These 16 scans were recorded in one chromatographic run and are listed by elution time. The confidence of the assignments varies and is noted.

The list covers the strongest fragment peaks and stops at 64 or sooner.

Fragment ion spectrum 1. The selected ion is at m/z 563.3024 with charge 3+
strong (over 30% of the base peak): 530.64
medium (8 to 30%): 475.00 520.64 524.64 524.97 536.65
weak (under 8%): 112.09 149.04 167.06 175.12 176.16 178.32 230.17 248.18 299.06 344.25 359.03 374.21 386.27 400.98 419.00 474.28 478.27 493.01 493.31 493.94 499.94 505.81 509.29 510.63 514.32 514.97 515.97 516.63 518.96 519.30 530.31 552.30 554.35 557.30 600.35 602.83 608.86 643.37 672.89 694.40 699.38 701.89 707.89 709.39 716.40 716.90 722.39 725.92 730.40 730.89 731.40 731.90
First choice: [TMT6plex]-RTSS[Phospho]K[TMT6plex]SEAGAR, probability 50%; [TMT6plex]-RTS[Phospho]SK[TMT6plex]SEAGAR, probability 30%; [TMT6plex]-RT[Phospho]SSK[TMT6plex]SEAGAR, probability 15%
Positional isomers that this scan does not fully resolve.
Assignments, assuming the first: 175.12 (y1) | 374.21 (y4) | 474.28 (y7++) | 386.27 (b1) | 552.30 (y9-H3PO4++) | 602.83 (y10-H3PO4++) | 643.37 (b4-H3PO4) | 608.86 (b7-H3PO4++) | 672.89 (b9-H3PO4++) | 530.64 (precursor-H3PO4+++) | 557.30 (precursor-H2O+++) | 112.09 (immonium R-NH3) | 230.17 (cleaved tag)

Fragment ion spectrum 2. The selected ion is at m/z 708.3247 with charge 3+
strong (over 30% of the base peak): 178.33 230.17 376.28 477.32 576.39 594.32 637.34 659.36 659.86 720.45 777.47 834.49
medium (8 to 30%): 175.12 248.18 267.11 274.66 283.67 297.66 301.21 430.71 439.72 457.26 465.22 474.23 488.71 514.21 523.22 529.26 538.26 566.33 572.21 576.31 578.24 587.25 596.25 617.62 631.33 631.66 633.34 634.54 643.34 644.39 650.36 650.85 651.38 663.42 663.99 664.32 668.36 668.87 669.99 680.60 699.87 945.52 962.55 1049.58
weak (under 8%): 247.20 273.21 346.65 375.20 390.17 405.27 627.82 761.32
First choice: [TMT6plex]-ASS[Phospho]HSS[Phospho]QSQGGGSVTK[TMT6plex], probability 45%; [TMT6plex]-ASS[Phospho]HS[Phospho]SQSQGGGSVTK[TMT6plex], probability 20%; [TMT6plex]-AS[Phospho]SHSS[Phospho]QSQGGGSVTK[TMT6plex], probability 20%; [TMT6plex]-AS[Phospho]SHS[Phospho]SQSQGGGSVTK[TMT6plex], probability 10%
Positional isomers that this scan does not fully resolve.
Assignments, assuming the first: 376.28 (y1) | 477.32 (y2) | 576.39 (y3) | 663.42 (y4) | 720.45 (y5) | 777.47 (y6) | 834.49 (y7) | 962.55 (y8) | 1049.58 (y9) | 301.21 (b1) | 346.65 (b4++) | 390.17 (b5++) | 945.52 (y8-NH3) | 457.26 (b3-H3PO4) | 594.32 (b4-H3PO4) | 297.66 (b4-H3PO4++) | 761.32 (b5-H2O) | 488.71 (b7-H3PO4++) | 572.21 (b8-H2O++) | 596.25 (b9-H3PO4++) | 273.21 (a1) | 230.17 (cleaved tag)

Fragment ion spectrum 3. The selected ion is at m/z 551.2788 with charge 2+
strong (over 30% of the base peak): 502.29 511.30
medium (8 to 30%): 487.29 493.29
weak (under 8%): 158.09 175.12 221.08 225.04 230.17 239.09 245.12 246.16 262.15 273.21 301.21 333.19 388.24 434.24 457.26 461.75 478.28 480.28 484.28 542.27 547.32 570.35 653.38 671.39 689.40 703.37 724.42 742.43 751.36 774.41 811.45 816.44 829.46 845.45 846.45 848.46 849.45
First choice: [TMT6plex]-ASS[Phospho]LTASR, probability 95%
Assignments: 175.12 (y1) | 262.15 (y2) | 333.19 (y3) | 434.24 (y4) | 547.32 (y5) | 301.21 (b1) | 388.24 (b2) | 158.09 (y1-NH3) | 245.12 (y2-NH3) | 703.37 (y7-H3PO4) | 457.26 (b3-H3PO4) | 570.35 (b4-H3PO4) | 671.39 (b5-H3PO4) | 751.36 (b5-H2O) | 742.43 (b6-H3PO4) | 829.46 (b7-H3PO4) | 273.21 (a1) | 502.29 (precursor-H3PO4++) | 542.27 (precursor-H2O++) | 230.17 (cleaved tag)

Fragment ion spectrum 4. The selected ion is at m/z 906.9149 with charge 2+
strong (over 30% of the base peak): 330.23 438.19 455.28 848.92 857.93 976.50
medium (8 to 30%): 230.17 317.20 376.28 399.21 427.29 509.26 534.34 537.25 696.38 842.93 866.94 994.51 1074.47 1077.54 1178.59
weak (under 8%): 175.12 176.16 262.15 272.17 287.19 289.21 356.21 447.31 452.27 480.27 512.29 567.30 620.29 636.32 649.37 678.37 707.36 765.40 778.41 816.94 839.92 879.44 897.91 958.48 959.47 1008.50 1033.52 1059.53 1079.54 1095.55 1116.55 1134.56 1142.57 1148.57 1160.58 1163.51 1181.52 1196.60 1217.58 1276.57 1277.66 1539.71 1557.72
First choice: [TMT6plex]-SYSS[Phospho]ATEEDSAK[TMT6plex], probability 90%
Assignments: 376.28 (y1) | 447.31 (y2) | 534.34 (y3) | 649.37 (y4) | 778.41 (y5) | 1008.50 (y7) | 1079.54 (y8) | 317.20 (b1) | 480.27 (b2) | 567.30 (b3) | 1148.57 (y9-H3PO4) | 636.32 (b4-H3PO4) | 707.36 (b5-H3PO4) | 1181.52 (b9-H3PO4) | 289.21 (a1) | 452.27 (a2) | 857.93 (precursor-H3PO4++) | 897.91 (precursor-H2O++) | 230.17 (cleaved tag)

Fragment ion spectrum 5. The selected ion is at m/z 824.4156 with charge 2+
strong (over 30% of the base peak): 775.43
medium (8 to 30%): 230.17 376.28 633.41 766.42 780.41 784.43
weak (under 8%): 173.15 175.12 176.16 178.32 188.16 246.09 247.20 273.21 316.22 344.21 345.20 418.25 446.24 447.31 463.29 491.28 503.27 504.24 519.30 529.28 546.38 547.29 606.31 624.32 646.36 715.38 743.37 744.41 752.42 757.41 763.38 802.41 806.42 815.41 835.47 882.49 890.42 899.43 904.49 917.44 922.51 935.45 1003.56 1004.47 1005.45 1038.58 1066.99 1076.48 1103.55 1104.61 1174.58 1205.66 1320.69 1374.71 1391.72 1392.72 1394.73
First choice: [TMT6plex]-DTTVS[Phospho]SDSVAK[TMT6plex], probability 95%
Assignments: 376.28 (y1) | 447.31 (y2) | 546.38 (y3) | 633.41 (y4) | 835.47 (y6) | 345.20 (b1) | 446.24 (b2) | 547.29 (b3) | 646.36 (b4) | 904.49 (y7-H3PO4) | 1003.56 (y8-H3PO4) | 1104.61 (y9-H3PO4) | 1205.66 (y10-H3PO4) | 529.28 (b3-H2O) | 715.38 (b5-H3PO4) | 802.41 (b6-H3PO4) | 917.44 (b7-H3PO4) | 1004.47 (b8-H3PO4) | 1103.55 (b9-H3PO4) | 1174.58 (b10-H3PO4) | 418.25 (a2) | 519.30 (a3) | 775.43 (precursor-H3PO4++) | 815.41 (precursor-H2O++) | 230.17 (cleaved tag)

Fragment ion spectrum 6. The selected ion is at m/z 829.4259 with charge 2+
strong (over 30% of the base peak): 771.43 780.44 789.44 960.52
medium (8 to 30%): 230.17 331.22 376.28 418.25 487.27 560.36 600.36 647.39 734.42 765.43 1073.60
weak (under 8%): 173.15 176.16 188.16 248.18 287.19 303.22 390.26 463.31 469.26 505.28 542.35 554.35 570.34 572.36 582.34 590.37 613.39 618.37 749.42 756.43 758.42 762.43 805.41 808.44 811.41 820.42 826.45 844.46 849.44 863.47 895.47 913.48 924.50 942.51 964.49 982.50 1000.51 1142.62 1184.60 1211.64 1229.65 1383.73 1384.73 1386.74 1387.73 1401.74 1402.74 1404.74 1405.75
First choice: [TMT6plex]-TSS[Phospho]LPESSPSK[TMT6plex], probability 99%
Assignments: 376.28 (y1) | 463.31 (y2) | 560.36 (y3) | 647.39 (y4) | 734.42 (y5) | 863.47 (y6) | 960.52 (y7) | 1073.60 (y8) | 331.22 (b1) | 418.25 (b2) | 542.35 (y3-H2O) | 942.51 (y7-H2O) | 1142.62 (y9-H3PO4) | 1229.65 (y10-H3PO4) | 487.27 (b3-H3PO4) | 600.36 (b4-H3PO4) | 826.45 (b6-H3PO4) | 913.48 (b7-H3PO4) | 1000.51 (b8-H3PO4) | 1184.60 (b10-H3PO4) | 303.22 (a1) | 390.26 (a2) | 780.44 (precursor-H3PO4++) | 820.42 (precursor-H2O++) | 230.17 (cleaved tag)

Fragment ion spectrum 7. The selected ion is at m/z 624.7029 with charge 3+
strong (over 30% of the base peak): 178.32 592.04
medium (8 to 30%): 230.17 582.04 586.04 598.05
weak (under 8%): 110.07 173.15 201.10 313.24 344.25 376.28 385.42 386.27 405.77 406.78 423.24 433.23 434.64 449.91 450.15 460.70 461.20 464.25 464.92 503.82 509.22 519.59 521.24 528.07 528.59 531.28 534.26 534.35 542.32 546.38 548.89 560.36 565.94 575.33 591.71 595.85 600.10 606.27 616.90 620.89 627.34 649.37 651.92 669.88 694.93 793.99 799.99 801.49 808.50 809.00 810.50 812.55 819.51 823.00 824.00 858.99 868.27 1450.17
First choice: [TMT6plex]-RSS[Phospho]IIK[TMT6plex]DGTK[TMT6plex], probability 50%; [TMT6plex]-RS[Phospho]SIIK[TMT6plex]DGTK[TMT6plex], probability 45%
Positional isomers that this scan does not fully resolve.
Assignments, assuming the first: 376.28 (y1) | 534.35 (y3) | 649.37 (y4) | 503.82 (y5++) | 560.36 (y6++) | 616.90 (y7++) | 386.27 (b1) | 669.88 (b7++) | 694.93 (y9-H3PO4++) | 542.32 (b3-H3PO4) | 620.89 (b7-H3PO4++) | 592.04 (precursor-H3PO4+++) | 230.17 (cleaved tag)

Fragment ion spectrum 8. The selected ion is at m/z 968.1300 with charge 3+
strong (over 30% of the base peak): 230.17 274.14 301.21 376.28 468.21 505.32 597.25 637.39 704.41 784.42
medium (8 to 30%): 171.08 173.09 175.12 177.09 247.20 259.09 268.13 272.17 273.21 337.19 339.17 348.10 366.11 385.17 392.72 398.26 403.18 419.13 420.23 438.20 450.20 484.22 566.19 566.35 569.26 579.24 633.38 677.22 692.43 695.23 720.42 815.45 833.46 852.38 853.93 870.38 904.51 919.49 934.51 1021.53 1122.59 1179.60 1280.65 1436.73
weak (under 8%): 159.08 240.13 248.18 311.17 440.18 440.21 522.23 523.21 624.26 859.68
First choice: [TMT6plex]-APPAAM[Oxidation]PS[Phospho]TSTEGVTGTSTEAQEK[TMT6plex], probability 50%; [TMT6plex]-APPAAM[Oxidation]PSTS[Phospho]TEGVTGTSTEAQEK[TMT6plex], probability 20%; [TMT6plex]-APPAAM[Oxidation]PST[Phospho]STEGVTGTSTEAQEK[TMT6plex], probability 20%; [TMT6plex]-APPAAM[Oxidation]PSTST[Phospho]EGVTGTSTEAQEK[TMT6plex], probability 5%
Positional isomers that this scan does not fully resolve.
Assignments, assuming the first: 376.28 (y1) | 505.32 (y2) | 633.38 (y3) | 704.41 (y4) | 833.46 (y5) | 934.51 (y6) | 1021.53 (y7) | 1122.59 (y8) | 1179.60 (y9) | 1280.65 (y10) | 1436.73 (y12) | 301.21 (b1) | 398.26 (b2) | 566.35 (b4) | 637.39 (b5) | 784.42 (b6) | 815.45 (y5-H2O) | 720.42 (b6-CH4SO) | 273.21 (a1) | 159.08 (internal TG) | 240.13 (internal PAA) | 337.19 (internal PPAA) | 348.10 (internal PS[Phospho]T-H2O) | 366.11 (internal PS[Phospho]T) | 484.22 (internal PPAAM[Oxidation]) | 230.17 (cleaved tag)

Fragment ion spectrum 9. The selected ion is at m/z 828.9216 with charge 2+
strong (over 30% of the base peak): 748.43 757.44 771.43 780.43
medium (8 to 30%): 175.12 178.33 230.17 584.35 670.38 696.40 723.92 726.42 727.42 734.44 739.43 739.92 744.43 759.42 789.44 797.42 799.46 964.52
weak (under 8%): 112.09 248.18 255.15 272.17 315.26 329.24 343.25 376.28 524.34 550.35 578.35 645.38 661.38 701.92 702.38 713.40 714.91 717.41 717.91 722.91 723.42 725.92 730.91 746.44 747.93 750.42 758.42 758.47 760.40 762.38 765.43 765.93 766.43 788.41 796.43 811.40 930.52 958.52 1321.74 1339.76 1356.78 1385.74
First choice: [TMT6plex]-VSGRTS[Phospho]PLM[Oxidation]LDR, probability 55%; [TMT6plex]-VS[Phospho]GRTSPLM[Oxidation]LDR, probability 20%; [TMT6plex]-VSGRT[Phospho]SPLM[Oxidation]LDR, probability 10%
Positional isomers that this scan does not fully resolve.
Assignments, assuming the first: 175.12 (y1) | 760.40 (y6) | 329.24 (b1) | 696.40 (y6-CH4SO) | 799.46 (b6-H3PO4) | 112.09 (immonium R-NH3) | 230.17 (cleaved tag)

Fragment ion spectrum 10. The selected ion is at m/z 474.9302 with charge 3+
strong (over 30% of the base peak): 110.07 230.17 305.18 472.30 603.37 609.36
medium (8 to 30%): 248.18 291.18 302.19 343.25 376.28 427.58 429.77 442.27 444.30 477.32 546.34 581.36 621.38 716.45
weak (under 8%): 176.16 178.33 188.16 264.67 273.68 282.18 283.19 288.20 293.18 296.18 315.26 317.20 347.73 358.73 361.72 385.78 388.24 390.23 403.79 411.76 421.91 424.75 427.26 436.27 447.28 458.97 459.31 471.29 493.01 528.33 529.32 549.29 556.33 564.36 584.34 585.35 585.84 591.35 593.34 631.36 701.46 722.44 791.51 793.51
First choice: [TMT6plex]-IEHLGS[Phospho]TK[TMT6plex], probability 99%
Assignments: 376.28 (y1) | 477.32 (y2) | 343.25 (b1) | 472.30 (b2) | 609.36 (b3) | 305.18 (b3++) | 722.44 (b4) | 361.72 (b4++) | 390.23 (b5++) | 459.31 (y2-H2O) | 546.34 (y3-H3PO4) | 273.68 (y3-H3PO4++) | 603.37 (y4-H3PO4) | 302.19 (y4-H3PO4++) | 716.45 (y5-H3PO4) | 358.73 (y5-H3PO4++) | 427.26 (y6-H3PO4++) | 591.35 (b3-H2O) | 296.18 (b3-H2O++) | 424.75 (b6-H3PO4++) | 315.26 (a1) | 444.30 (a2) | 581.36 (a3) | 442.27 (precursor-H3PO4+++) | 110.07 (immonium H) | 230.17 (cleaved tag)

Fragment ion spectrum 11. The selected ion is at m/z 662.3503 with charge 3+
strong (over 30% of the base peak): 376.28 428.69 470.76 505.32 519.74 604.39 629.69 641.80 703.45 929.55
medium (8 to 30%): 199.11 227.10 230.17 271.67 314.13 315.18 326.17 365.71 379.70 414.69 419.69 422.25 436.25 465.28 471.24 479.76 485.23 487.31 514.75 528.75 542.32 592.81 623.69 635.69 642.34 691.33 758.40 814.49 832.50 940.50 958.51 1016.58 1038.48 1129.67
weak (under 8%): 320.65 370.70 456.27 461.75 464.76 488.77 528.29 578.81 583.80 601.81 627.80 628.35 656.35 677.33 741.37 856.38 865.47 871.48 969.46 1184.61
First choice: [TMT6plex]-RSS[Phospho]SELSPEVVEK[TMT6plex], probability 80%; [TMT6plex]-RS[Phospho]SSELSPEVVEK[TMT6plex], probability 15%
Positional isomers that this scan does not fully resolve.
Assignments, assuming the first: 376.28 (y1) | 505.32 (y2) | 604.39 (y3) | 703.45 (y4) | 832.50 (y5) | 929.55 (y6) | 465.28 (y6++) | 1016.58 (y7) | 1129.67 (y8) | 320.65 (b3++) | 856.38 (b5) | 428.69 (b5++) | 969.46 (b6) | 485.23 (b6++) | 528.75 (b7++) | 641.80 (b9++) | 691.33 (b10++) | 487.31 (y2-H2O) | 814.49 (y5-H2O) | 456.27 (b2-NH3) | 542.32 (b3-H3PO4) | 271.67 (b3-H3PO4++) | 315.18 (b4-H3PO4++) | 758.40 (b5-H3PO4) | 379.70 (b5-H3PO4++) | 419.69 (b5-H2O++) | 871.48 (b6-H3PO4) | 436.25 (b6-H3PO4++) | 958.51 (b7-H3PO4) | 1038.48 (b7-H2O) | 479.76 (b7-H3PO4++) | 519.74 (b7-H2O++) | 528.29 (b8-H3PO4++) | 1184.61 (b9-H3PO4) | 592.81 (b9-H3PO4++) | 642.34 (b10-H3PO4++) | 629.69 (precursor-H3PO4+++) | 656.35 (precursor-H2O+++) | 199.11 (internal PE-CO) | 227.10 (internal PE) | 314.13 (internal SPE) | 326.17 (internal PEV) | 230.17 (cleaved tag)

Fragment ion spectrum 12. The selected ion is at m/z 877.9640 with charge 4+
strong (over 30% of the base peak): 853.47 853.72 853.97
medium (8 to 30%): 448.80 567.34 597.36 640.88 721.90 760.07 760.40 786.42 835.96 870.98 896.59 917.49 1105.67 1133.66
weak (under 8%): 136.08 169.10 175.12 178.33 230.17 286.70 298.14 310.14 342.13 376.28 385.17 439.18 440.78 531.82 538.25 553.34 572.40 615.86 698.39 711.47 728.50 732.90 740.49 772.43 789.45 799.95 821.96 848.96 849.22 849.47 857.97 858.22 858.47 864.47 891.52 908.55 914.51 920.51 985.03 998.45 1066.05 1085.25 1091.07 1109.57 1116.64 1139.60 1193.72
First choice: [TMT6plex]-RGPARPSLPGAPPDEVYLSDS[Phospho]PAEPAPVK[TMT6plex], probability 45%; [TMT6plex]-RGPARPSLPGAPPDEVYLS[Phospho]DSPAEPAPVK[TMT6plex], probability 10%; anything else, probability 45%
Positional isomers that this scan does not fully resolve.
Assignments, assuming the first: 376.28 (y1) | 572.40 (y3) | 286.70 (y3++) | 740.49 (y5) | 799.95 (b14++) | 864.47 (b15++) | 853.47 (precursor-H3PO4++++) | 136.08 (immonium Y) | 230.17 (cleaved tag) | 853.72 (precursor-H3PO4++++ isotope) | 853.97 (precursor-H3PO4++++ 2nd isotope)

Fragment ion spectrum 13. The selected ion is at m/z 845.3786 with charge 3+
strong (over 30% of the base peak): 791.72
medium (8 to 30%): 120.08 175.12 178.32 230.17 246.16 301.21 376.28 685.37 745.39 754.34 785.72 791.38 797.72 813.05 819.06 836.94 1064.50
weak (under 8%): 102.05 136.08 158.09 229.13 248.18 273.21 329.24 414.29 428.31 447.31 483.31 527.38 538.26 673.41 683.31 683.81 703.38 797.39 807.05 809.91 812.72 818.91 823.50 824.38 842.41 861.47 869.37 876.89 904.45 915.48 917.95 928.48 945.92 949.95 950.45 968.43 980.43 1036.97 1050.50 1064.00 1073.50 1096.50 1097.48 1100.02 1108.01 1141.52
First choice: [TMT6plex]-AIS[Phospho]SDM[Oxidation]FFGREVDSEYEAR, probability 70%; [TMT6plex]-AISS[Phospho]DM[Oxidation]FFGREVDSEYEAR, probability 30%
Positional isomers that this scan does not fully resolve.
Assignments, assuming the first: 175.12 (y1) | 246.16 (y2) | 538.26 (y4) | 754.34 (y6) | 869.37 (y7) | 968.43 (y8) | 1097.48 (y9) | 301.21 (b1) | 414.29 (b2) | 158.09 (y1-NH3) | 229.13 (y2-NH3) | 483.31 (b3-H3PO4) | 685.37 (b5-H3PO4) | 824.38 (b12-H2O++) | 949.95 (b15-H3PO4++) | 273.21 (a1) | 812.72 (precursor-H3PO4+++) | 102.05 (immonium E) | 120.08 (immonium F) | 136.08 (immonium Y) | 230.17 (cleaved tag) | 950.45 (b15-H3PO4++ isotope)

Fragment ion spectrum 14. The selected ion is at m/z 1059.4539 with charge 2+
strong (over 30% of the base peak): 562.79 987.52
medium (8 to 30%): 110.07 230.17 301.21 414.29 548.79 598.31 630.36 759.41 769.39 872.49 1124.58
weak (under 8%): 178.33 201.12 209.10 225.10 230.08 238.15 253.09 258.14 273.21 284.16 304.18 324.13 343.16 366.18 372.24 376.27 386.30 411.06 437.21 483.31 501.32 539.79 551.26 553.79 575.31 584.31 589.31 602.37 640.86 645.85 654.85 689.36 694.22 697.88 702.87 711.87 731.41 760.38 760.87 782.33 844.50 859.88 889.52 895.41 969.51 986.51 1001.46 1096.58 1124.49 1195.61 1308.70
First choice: [TMT6plex]-AISEELDHALNDM[Oxidation]TS[Phospho]M[Oxidation], probability 80%; [TMT6plex]-AISEELDHALNDM[Oxidation]T[Phospho]SM[Oxidation], probability 20%
Positional isomers that this scan does not fully resolve.
Assignments, assuming the first: 301.21 (b1) | 414.29 (b2) | 501.32 (b3) | 630.36 (b4) | 759.41 (b5) | 872.49 (b6) | 987.52 (b7) | 1124.58 (b8) | 562.79 (b8++) | 1195.61 (b9) | 598.31 (b9++) | 1308.70 (b10) | 654.85 (b10++) | 711.87 (b11++) | 769.39 (b12++) | 483.31 (b3-H2O) | 969.51 (b7-H2O) | 553.79 (b8-H2O++) | 589.31 (b9-H2O++) | 645.85 (b10-H2O++) | 702.87 (b11-H2O++) | 760.38 (b12-H2O++) | 760.87 (b12-NH3++) | 273.21 (a1) | 386.30 (a2) | 602.37 (a4) | 731.41 (a5) | 844.50 (a6) | 1096.58 (a8) | 201.12 (internal IS) | 209.10 (internal HA) | 225.10 (internal DH-CO) | 230.08 (internal ND) | 253.09 (internal DH) | 324.13 (internal DHA) | 343.16 (internal LND) | 366.18 (internal LDH) | 437.21 (internal LDHA) | 110.07 (immonium H) | 230.17 (cleaved tag)

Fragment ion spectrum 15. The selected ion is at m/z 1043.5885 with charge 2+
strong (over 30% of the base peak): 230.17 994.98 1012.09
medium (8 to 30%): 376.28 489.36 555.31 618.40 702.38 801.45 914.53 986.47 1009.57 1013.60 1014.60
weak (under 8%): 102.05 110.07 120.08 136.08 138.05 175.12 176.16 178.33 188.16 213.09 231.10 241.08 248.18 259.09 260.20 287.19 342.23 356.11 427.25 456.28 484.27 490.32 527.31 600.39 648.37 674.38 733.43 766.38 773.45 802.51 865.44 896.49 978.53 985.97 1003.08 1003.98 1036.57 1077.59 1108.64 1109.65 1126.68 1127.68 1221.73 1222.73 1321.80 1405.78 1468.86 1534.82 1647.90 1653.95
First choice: [TMT6plex]-GM[Oxidation]GGAFVLVLYDEIK[TMT6plex], probability 99%
Assignments: 376.28 (y1) | 489.36 (y2) | 618.40 (y3) | 733.43 (y4) | 896.49 (y5) | 1009.57 (y6) | 1108.64 (y7) | 1221.73 (y8) | 287.19 (b1) | 766.38 (b6) | 865.44 (b7) | 978.53 (b8) | 1077.59 (b9) | 600.39 (y3-H2O) | 427.25 (b3-CH4SO) | 484.27 (b4-CH4SO) | 555.31 (b5-CH4SO) | 702.38 (b6-CH4SO) | 801.45 (b7-CH4SO) | 914.53 (b8-CH4SO) | 1013.60 (b9-CH4SO) | 1126.68 (b10-CH4SO) | 102.05 (immonium E) | 120.08 (immonium F) | 136.08 (immonium Y) | 230.17 (cleaved tag) | 1014.60 (b9-CH4SO isotope) | 1127.68 (b10-CH4SO isotope)

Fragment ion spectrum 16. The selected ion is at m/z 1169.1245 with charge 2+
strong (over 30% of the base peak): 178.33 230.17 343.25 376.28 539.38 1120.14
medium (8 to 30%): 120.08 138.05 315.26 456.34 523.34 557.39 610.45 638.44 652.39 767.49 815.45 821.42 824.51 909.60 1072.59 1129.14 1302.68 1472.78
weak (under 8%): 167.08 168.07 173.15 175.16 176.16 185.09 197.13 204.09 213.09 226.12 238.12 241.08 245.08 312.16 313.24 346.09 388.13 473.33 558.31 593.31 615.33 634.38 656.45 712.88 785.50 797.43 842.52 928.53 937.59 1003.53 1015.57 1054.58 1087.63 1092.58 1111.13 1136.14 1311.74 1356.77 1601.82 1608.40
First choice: [TMT6plex]-ILT[Phospho]VEGLTEGSLYEFK[TMT6plex], probability 99%
Assignments: 376.28 (y1) | 523.34 (y2) | 652.39 (y3) | 815.45 (y4) | 928.53 (y5) | 1015.57 (y6) | 1072.59 (y7) | 1302.68 (y9) | 1472.78 (y11) | 1601.82 (y12) | 343.25 (b1) | 456.34 (b2) | 634.38 (y3-H2O) | 797.43 (y4-H2O) | 1054.58 (y7-H2O) | 539.38 (b3-H3PO4) | 638.44 (b4-H3PO4) | 767.49 (b5-H3PO4) | 824.51 (b6-H3PO4) | 937.59 (b7-H3PO4) | 1311.74 (b11-H3PO4) | 315.26 (a1) | 1120.14 (precursor-H3PO4++) | 120.08 (immonium F) | 230.17 (cleaved tag)

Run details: Material from Mus musculus was analysed. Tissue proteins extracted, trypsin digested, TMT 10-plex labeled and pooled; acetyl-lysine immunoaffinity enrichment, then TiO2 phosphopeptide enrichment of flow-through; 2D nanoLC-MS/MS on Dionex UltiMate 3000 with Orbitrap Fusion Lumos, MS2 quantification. Recorded for this sample: strain: C57BL/6J; material: quadriceps muscle; extract: TiO2 phosphopeptide enrichment (acetyl-lysine flow-through); sex: male; mixed groups: young, aged, aged + Corylin, pooled reference. Proteolysis was carried out with trypsin. The instrument in this experiment was Orbitrap Fusion Lumos.